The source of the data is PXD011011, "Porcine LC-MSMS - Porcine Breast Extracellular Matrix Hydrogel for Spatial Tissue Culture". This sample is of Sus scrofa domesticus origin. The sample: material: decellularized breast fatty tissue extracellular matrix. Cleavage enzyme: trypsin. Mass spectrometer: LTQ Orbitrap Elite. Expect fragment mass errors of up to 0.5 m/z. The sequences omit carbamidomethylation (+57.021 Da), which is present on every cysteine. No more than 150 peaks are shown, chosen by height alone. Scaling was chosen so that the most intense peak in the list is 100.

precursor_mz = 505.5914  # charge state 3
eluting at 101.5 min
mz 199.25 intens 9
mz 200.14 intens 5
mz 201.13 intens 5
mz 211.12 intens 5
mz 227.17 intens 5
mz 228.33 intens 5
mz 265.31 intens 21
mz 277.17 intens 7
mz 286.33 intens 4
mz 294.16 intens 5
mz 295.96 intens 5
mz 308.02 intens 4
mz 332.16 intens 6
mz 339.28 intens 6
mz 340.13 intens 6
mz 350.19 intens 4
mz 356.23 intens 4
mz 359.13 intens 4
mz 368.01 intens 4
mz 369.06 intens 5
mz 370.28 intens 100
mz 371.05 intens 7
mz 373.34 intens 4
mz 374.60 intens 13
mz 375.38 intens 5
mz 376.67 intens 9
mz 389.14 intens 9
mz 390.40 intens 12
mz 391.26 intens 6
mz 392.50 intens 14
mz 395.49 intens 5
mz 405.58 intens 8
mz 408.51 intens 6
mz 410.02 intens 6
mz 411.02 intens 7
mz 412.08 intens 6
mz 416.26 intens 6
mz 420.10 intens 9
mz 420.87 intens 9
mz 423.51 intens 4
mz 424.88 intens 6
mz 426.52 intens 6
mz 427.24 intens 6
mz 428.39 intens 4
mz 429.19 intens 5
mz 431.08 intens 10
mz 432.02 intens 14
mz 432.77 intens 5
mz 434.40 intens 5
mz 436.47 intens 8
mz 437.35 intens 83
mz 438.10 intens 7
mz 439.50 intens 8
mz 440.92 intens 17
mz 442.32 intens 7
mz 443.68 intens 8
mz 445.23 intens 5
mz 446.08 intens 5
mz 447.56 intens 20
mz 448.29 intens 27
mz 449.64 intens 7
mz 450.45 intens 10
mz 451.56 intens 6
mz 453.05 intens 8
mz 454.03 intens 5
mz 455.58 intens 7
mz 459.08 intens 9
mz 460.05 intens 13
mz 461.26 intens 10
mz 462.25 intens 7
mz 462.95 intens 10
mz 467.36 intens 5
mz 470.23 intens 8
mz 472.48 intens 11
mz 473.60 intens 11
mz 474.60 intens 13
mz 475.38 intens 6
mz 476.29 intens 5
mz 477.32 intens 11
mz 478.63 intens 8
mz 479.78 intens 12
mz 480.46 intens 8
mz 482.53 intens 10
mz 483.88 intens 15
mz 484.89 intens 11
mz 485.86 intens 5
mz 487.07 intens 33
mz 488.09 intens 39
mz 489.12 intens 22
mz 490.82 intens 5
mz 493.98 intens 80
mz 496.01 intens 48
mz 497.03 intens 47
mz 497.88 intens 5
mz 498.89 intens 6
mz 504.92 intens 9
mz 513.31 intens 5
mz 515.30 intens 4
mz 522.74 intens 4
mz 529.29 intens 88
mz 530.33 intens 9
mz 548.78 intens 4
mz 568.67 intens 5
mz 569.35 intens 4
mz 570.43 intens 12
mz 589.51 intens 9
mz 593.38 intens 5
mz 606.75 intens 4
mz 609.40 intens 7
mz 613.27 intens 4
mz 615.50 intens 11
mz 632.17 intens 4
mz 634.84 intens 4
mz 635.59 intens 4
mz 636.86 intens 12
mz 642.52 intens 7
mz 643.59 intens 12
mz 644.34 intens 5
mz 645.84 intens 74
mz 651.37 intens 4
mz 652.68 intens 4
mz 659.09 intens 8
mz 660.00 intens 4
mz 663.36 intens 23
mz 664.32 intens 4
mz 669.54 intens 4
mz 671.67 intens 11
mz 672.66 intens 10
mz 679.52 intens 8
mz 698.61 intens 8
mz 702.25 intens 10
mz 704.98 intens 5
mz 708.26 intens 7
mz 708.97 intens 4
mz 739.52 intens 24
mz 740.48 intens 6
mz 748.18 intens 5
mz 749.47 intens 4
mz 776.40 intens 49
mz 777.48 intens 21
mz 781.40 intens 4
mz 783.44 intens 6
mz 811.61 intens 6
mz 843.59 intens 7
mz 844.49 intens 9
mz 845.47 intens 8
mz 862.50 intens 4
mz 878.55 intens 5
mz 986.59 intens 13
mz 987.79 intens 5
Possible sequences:
* REFDDLPLPEQR 99%
Chemical formula: C66H103N19O22 | Precursor mass error: -0.1 ppm | Explained intensity: 31% | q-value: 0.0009 | Specificity: one end was not made by the enzyme
Ions assigned: 265.31: y4^2, 370.28: y6^2, 437.35: b7^2, 493.98: b8^2, 529.29: y4, 615.50: y10^2, 663.36: b5, 664.32: b5 M+1, 739.52: y6, 740.48: y6 M+1, 776.40: b6, 777.48: b6 M+1, 986.59: b8, 987.79: b8 M+1